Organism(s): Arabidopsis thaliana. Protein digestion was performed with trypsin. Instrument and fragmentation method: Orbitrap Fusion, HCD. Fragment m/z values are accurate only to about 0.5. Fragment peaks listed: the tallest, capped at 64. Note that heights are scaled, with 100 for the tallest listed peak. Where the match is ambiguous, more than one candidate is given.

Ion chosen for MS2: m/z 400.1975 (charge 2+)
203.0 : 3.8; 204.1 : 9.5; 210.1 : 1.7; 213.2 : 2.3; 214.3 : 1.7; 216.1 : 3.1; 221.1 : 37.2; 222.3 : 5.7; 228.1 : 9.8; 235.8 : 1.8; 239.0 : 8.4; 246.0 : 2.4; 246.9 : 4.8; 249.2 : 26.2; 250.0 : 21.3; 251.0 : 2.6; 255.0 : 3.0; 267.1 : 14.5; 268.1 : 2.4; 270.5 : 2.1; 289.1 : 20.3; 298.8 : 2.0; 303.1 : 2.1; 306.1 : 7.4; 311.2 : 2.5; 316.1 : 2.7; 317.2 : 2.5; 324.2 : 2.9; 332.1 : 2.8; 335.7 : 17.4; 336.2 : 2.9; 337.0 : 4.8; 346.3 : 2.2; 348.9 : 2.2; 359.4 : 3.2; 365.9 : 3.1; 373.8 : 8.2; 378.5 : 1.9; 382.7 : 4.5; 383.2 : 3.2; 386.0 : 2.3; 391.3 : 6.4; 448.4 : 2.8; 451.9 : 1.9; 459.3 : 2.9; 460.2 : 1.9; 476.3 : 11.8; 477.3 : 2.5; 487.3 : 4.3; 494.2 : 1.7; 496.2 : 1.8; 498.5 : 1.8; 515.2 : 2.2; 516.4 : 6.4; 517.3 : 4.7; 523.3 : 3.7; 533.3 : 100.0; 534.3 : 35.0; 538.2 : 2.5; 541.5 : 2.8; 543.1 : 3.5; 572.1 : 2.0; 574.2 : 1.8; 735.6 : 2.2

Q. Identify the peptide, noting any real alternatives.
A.
1) EHGGIMR (85%)

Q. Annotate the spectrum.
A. a2 (239.0), b2-18 (249.2), b2 (267.1), y2-17 (289.1), b3 (324.2), y6^2 (335.7), y4-17 (459.3), y4 (476.3), y4 13C (477.3), y5 (533.3), y5 13C (534.3)